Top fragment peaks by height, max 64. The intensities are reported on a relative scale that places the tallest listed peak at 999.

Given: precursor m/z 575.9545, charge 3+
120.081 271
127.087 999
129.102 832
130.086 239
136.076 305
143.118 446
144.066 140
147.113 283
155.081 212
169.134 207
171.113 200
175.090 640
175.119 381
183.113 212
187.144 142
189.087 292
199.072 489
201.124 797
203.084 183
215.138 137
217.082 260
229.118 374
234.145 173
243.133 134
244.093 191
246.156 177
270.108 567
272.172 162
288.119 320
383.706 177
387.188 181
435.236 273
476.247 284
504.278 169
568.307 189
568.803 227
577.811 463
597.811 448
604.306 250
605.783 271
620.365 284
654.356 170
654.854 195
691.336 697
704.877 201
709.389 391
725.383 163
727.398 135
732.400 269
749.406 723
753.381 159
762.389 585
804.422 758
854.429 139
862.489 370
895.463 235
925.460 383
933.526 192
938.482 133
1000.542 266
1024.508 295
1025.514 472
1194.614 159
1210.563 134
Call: AMDTLGIEYGDKERK
Chance of being right: 0.99
Could also be: none
Modifications: none
Formula: C73H120N20O26S
Error: +0.8 ppm
Cleavages seen: 8 of 14
Taxon: Homo sapiens
Measured neutral mass: 1724.842 Da
Assignments: y1 147.113, y6 732.400, y7 895.463, y8 1024.508, y10 1194.614, y10^2 597.811, y11^2 654.356, y12^2 704.877, y13^2 762.389, b2 203.084, y1-H2O 129.102, y1-NH3 130.086, y13-H2O^2 753.381, a2 175.090, internal DTLG 387.188, immonium Y 136.076, y11^2 13C 654.854
Likely interfering peptide: EVLEKQPVLSQTEAR (3+), giving y1 175.119, b2 229.118, y2 246.156, y4 476.247, y5 604.306, y6 691.336, b6 727.398, y7 804.422, y9 1000.542

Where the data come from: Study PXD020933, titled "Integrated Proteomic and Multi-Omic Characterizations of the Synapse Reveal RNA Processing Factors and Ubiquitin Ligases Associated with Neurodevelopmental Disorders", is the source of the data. Species listed for the study: Homo sapiens and Mus musculus. Protease: trypsin. MS instrument: Q Exactive | fragmentation: HCD.